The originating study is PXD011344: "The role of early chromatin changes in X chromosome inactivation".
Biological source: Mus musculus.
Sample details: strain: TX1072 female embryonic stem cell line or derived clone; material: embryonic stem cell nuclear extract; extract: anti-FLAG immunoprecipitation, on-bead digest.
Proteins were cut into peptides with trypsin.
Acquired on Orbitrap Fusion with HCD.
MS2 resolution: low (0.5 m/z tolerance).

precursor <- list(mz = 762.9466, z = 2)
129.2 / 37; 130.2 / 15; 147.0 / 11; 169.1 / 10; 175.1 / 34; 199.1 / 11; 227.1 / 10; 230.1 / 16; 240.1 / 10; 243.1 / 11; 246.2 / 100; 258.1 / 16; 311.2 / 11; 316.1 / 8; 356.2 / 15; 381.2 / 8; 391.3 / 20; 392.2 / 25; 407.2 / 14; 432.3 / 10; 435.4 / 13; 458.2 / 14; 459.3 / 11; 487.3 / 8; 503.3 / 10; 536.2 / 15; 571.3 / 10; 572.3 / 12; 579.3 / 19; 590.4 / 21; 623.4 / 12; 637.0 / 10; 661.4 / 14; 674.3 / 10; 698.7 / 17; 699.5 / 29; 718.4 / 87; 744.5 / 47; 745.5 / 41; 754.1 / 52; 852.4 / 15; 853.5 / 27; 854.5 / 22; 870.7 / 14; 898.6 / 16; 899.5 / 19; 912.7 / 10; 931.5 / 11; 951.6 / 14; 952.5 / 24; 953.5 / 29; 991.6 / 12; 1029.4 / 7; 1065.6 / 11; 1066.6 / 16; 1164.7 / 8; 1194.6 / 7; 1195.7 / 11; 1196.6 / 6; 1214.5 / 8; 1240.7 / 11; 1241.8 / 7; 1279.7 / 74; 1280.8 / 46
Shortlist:
#1 KRTNIIPVIEDAR (80%)
#2 KRTNIIPVLEDAR (15%)
Measured neutral mass: 1523.879 Da
Marked peaks (best match):
y1: 175.1
y2: 246.2
precursor-H2O++: 754.1
y8: 912.7
b10: 1164.7
y11: 1240.7
y11 isotope: 1241.8
b11: 1279.7
b11 isotope: 1280.8